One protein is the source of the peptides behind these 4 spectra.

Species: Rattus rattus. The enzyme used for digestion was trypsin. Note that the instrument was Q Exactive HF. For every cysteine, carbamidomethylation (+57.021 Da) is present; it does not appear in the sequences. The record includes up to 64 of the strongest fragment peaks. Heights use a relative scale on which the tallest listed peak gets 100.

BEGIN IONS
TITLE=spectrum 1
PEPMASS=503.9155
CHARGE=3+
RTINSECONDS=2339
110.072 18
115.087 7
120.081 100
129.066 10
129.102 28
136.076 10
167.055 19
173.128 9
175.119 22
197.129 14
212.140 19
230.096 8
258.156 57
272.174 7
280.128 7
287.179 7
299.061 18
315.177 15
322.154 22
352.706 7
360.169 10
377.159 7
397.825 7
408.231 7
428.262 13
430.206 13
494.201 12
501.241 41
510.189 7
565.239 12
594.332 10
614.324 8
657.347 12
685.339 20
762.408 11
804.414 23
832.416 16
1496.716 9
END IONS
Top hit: SARIPCFLAGDM(ox)R, near certain, 99%
Peak annotations: imm. F 120.08, y1 175.12, y2-CH4SO 258.16, a3 287.18, b3 315.18, y2 322.15, b4 428.26, y4-CH4SO 430.21, y4 494.20, y5-CH4SO 501.24, y5 565.24, y6-CH4SO 614.32, a6 657.35, b6 685.34, a7 804.41, b7 832.42

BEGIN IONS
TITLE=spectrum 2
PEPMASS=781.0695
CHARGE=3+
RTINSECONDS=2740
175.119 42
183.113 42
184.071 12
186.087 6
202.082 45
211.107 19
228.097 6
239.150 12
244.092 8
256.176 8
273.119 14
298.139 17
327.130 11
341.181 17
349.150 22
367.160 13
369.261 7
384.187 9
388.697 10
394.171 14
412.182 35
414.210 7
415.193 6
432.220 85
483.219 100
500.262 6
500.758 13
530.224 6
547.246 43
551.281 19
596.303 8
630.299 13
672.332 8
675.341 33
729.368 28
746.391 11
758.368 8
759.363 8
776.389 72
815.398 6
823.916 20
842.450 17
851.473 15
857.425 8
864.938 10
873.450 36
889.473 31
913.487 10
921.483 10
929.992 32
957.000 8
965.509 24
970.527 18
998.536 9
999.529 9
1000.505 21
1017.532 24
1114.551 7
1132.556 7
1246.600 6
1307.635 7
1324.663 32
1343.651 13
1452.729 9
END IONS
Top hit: (pyro)-QVSNAIVRFPNDQLTKDQER, near certain, 99%
Peak annotations: y1 175.12, a2 183.11, int(SN-H2O) 184.07, int(NA) 186.09, int(SN) 202.08, b2 211.11, int(DQ) 244.09, int(VR) 256.18, int(SNA) 273.12, b3 298.14, int(PND) 327.13, int(IVR) 369.26, a4 384.19, y6^2 388.70, b4-H2O 394.17, b4 412.18, y3-H2O 414.21, y3-NH3 415.19, y3 432.22, b5 483.22, y8-H2O^2 500.26, y8-NH3^2 500.76, y4-NH3 530.22, y4 547.25, b6 596.30, y11^2 672.33, y5 675.34, y6-NH3 759.36, y6 776.39, y13-NH3^2 815.40, y13^2 823.92, b8 851.47, y14-NH3^2 864.94, y14^2 873.45, y7 889.47, y15-NH3^2 921.48, y15^2 929.99, y16-NH3^2 957.00, y16^2 965.51, b9 998.54, y8-H2O 999.53, y8-NH3 1000.51, y8 1017.53, y9-H2O 1114.55, y9 1132.56, y10 1246.60, b12-NH3 1307.64, b12 1324.66, y11 1343.65, b13 1452.73

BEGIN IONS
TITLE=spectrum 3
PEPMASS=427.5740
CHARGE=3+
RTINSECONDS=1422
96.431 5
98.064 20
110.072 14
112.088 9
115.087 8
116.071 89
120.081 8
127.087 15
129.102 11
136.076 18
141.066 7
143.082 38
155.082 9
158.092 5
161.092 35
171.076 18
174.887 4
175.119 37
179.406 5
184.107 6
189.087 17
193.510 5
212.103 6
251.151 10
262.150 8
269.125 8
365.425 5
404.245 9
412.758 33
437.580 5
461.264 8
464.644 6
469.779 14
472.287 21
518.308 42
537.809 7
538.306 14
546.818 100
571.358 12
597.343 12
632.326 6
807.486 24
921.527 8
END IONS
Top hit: STGPNPRVPLSR, near certain, 99%
Peak annotations: imm. R-NH3 112.09, int(GP-CO) 127.09, int(GP) 155.08, y1-NH3 158.09, a2 161.09, b2-H2O 171.08, y1 175.12, int(PN-CO) 184.11, b2 189.09, int(PN) 212.10, y2 262.15, int(GPN) 269.13, y7-NH3^2 404.25, y7^2 412.76, y8-NH3^2 461.26, y8^2 469.78, y4 472.29, y9^2 518.31, y10-H2O^2 537.81, y10-NH3^2 538.31, y10^2 546.82, y5 571.36, y11^2 597.34, y7-NH3 807.49, y8-NH3 921.53

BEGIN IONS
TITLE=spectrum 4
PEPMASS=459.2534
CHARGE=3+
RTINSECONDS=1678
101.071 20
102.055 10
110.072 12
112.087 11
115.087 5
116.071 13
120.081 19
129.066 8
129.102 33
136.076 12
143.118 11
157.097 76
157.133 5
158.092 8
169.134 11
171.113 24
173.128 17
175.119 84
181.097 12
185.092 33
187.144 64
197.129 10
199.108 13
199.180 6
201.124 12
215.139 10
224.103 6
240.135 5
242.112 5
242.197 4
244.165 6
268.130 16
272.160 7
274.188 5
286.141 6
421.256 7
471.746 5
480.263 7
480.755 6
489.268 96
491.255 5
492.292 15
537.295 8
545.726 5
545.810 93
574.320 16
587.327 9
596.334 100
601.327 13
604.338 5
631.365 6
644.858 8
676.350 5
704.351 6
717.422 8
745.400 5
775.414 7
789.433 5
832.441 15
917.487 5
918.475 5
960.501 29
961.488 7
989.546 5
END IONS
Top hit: SPTLGASNRAFVR, near certain, 99%
Peak annotations: int(GA-CO) 101.07, imm. R-NH3 112.09, imm. F 120.08, int(GA) 129.07, int(LG-CO) 143.12, a2 157.10, y1-NH3 158.09, int(LG) 171.11, y1 175.12, int(PT-H2O) 181.10, b2 185.09, int(TL-CO) 187.14, int(TL-H2O) 197.13, int(PT) 199.11, int(TL) 215.14, b3-H2O 268.13, int(TLG) 272.16, y2 274.19, b3 286.14, y3 421.26, y9-H2O^2 480.26, y9-NH3^2 480.76, y9^2 489.27, y4 492.29, y10-NH3^2 537.30, y10^2 545.81, y11-H2O^2 587.33, y11^2 596.33, b12^2 601.33, y5-NH3 631.37, y12^2 644.86, y7-NH3 832.44, y9-NH3 960.50

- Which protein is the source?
  Myeloperoxidase (Mpo, A0A0G2K1A2, Rattus norvegicus).

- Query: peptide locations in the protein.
  SPTLGASNRAFVR (160-172), QVSNAIVRFPNDQLTKDQER (204-223), SARIPCFLAGDMR (368-380), STGPNPRVPLSR (493-504).

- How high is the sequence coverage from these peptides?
  Out of 719 residues, 58; that is 8%.